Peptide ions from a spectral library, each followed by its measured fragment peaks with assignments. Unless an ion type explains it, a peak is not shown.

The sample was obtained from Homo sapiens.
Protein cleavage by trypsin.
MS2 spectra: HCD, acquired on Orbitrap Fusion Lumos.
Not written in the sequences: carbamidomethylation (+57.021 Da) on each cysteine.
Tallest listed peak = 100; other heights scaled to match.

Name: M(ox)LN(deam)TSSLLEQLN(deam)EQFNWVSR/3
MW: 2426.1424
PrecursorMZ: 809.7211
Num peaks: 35
120.081 46 Imm-F
159.092 30 Imm-W
175.119 40 y1
187.107 10 internal VS
197.128 10 b2-CH4SO
201.123 17 internal SL
215.139 11 internal LE-CO
229.118 12 internal LN(deam)
233.132 24 a2
240.098 20 internal EQ-H2O
243.133 20 internal LE
258.108 16 internal EQ
261.126 12 b2
262.151 54 y2
357.176 10 internal QLN(deam)
361.219 37 y3
371.192 11 internal LEQ
477.201 11 b4
486.219 11 internal EQLN(deam)
547.299 62 y4
651.265 11 b6
661.342 50 y5
700.351 11 b7-CH4SO
746.337 23 b7-H2O
764.348 37 b7
813.434 13 b8-CH4SO
859.419 13 b8-H2O
877.438 27 b8
936.469 43 y7
1006.475 18 b9
1065.512 35 y8
1163.515 19 y9-NH3
1180.537 100 y9
1293.621 37 y10
1421.685 10 y11
Reliability: 95%